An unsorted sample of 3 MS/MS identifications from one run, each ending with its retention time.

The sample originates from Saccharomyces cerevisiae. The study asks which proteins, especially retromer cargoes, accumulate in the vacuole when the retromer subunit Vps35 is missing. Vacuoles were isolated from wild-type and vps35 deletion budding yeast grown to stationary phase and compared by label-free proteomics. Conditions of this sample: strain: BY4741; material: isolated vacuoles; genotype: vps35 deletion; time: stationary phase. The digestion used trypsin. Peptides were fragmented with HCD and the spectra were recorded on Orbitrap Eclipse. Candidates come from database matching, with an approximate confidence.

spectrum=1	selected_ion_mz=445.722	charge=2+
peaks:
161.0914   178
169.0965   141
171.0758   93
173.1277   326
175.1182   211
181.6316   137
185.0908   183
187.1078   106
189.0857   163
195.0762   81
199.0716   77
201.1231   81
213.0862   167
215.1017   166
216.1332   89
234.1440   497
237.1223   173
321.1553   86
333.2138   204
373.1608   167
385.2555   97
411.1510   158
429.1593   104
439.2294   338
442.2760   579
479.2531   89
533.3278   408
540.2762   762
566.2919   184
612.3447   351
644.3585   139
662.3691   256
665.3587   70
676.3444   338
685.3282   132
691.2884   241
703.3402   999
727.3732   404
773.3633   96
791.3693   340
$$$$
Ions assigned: 175.1182: y(1) +R | 385.2555: y(3) +PI | 442.2760: y(4) +G | 676.3444: y(6) +SM[Oxidation] | 791.3693: y(7) +D | 215.1017: b(2) +VD | 612.3447: y(6)-CH4SO | 727.3732: y(7)-CH4SO | 773.3633: y(7)-H2O | 187.1078: a(2)
Candidate peptides: {"VDSM[Oxidation]GPIR": "99%"}
Recorded at 10.5 min

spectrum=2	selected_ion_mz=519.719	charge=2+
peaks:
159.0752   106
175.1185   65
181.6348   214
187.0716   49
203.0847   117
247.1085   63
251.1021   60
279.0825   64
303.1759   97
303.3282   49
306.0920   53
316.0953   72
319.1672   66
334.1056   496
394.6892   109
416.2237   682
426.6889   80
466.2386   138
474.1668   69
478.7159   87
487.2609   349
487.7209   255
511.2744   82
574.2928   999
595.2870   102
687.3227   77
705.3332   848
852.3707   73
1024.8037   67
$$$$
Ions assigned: 175.1185: y(1) +R | 416.2237: y(4) +PGS | 487.2609: y(5) +A | 574.2928: y(6) +S | 705.3332: y(7) +M | 852.3707: y(8) +M[Oxidation] | 426.6889: y(8)^2 | 187.0716: b(2) +DA | 334.1056: b(3) +M[Oxidation] | 687.3227: y(7)-H2O | 394.6892: y(8)-CH4SO^2 | 316.0953: b(3)-H2O | 159.0752: a(2) | 487.7209: p-CH4SO^2 | 279.0825: internal-M[Oxidation]M
Candidate peptides: {"DAM[Oxidation]MSAPGSR": "99%"}
Recorded at 11.2 min

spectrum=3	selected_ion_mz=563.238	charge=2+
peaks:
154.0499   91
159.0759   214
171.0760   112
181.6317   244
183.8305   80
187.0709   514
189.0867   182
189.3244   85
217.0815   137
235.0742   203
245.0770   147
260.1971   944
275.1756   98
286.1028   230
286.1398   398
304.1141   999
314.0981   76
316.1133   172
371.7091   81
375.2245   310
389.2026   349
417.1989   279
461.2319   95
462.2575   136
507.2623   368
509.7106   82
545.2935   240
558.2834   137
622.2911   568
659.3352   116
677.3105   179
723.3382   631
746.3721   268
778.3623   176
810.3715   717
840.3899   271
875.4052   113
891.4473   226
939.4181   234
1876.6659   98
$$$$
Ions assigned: 507.2623: y(5) | 622.2911: y(6) +D | 723.3382: y(7) +T | 810.3715: y(8) +S | 939.4181: y(9) +E | 187.0709: b(2) +AD | 316.1133: b(3) +E | 659.3352: y(7)-CH4SO | 746.3721: y(8)-CH4SO | 159.0759: a(2) | 286.1028: internal-STD-H2O | 304.1141: internal-STD
Candidate peptides: {"ADESTDGGM[Oxidation]VK": "99%"}
Recorded at 7.0 min